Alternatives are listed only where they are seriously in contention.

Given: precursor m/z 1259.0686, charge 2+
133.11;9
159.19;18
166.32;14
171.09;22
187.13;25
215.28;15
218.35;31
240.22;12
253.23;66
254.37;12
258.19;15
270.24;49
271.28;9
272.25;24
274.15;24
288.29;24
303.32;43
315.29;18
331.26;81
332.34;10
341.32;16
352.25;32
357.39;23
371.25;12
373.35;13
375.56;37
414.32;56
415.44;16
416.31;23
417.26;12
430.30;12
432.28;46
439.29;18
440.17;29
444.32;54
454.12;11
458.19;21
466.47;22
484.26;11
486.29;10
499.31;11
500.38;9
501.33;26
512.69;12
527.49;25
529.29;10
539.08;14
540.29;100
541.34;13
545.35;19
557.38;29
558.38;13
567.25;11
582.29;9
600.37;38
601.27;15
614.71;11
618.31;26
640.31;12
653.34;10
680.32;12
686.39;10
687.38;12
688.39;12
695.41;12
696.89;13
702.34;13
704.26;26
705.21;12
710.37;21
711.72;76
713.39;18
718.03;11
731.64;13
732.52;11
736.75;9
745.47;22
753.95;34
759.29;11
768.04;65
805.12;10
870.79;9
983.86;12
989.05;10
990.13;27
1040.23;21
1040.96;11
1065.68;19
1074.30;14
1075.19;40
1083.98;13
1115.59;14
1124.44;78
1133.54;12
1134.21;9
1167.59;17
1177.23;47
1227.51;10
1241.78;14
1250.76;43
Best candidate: ADQELM[Oxidation]TYSHDNIIC[Carbamidomethyl]GITSVSF (99%)
Theoretical neutral mass: 2516.1199 Da
Intensity explained: 25%
Precursor neutral mass: 2516.123 Da
Order not fixed by the main ion series: A1-D2, T7-I13, I14-C15, I17-T18, S21-F22
Matched peaks: {"a2": 159.19, "b2": 187.13, "y2": 253.23, "b3": 315.29, "y3": 352.25, "a4": 416.31, "y4": 439.29, "b4": 444.32, "a5": 529.29, "y5 or b5-NH3": 540.29, "b5": 557.38, "b5 isotope": 558.38, "y6": 653.34, "b6-H2O": 686.39, "b6-NH3": 687.38, "b6": 704.26, "b6 isotope": 705.21, "y7": 710.37, "b13++": 768.04}

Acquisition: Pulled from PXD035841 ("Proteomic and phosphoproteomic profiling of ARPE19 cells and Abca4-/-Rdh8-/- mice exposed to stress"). Organisms in this study: Homo sapiens and Mus musculus. The sample: genotype: Abca4-/-Rdh8-/- double knockout; material: retina. Enzymatic digestion was performed using trypsin. Instrument: Orbitrap Fusion Lumos; fragmentation: HCD. Fragment tolerance: 0.5 m/z.